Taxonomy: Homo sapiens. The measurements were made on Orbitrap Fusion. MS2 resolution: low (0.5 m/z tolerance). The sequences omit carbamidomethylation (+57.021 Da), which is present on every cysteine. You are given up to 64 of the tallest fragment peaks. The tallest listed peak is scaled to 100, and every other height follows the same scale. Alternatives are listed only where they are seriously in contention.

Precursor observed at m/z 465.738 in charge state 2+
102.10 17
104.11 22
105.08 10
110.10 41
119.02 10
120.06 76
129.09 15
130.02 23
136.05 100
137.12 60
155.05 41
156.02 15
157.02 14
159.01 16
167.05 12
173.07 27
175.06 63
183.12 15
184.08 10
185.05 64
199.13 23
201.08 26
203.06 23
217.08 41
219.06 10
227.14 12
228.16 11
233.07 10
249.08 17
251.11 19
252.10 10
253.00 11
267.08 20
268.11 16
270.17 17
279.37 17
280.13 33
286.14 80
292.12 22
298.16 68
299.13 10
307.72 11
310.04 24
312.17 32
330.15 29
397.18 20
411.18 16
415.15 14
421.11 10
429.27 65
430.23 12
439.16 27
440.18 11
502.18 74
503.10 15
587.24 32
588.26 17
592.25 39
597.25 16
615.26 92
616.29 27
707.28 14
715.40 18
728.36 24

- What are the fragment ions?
  imm M (104.11) | y1 (155.05) | a2 (175.06) | b2-H2O (185.05) | b2 (203.06) | y2 (286.14) | b3-H2O (298.16) | y3-H2O (397.18) | b4-H2O (411.18) | y3 (415.15) | b4 (429.27) | b4 isotope (430.23) | y4 (502.18) | y4 isotope (503.10) | y5-H2O (597.25) | y5 (615.26) | y5 isotope (616.29) | y6 (728.36)

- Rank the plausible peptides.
  DSILSEMK[Label:13C(6)15N(2)]
Reliability: 99%

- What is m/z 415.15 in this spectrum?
  m/z 415.15 = y3; the last 3 residues (EMK), charge 1+.

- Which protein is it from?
  Structural maintenance of chromosomes protein 3 (SMC3, Q9UQE7), residues 733 to 740.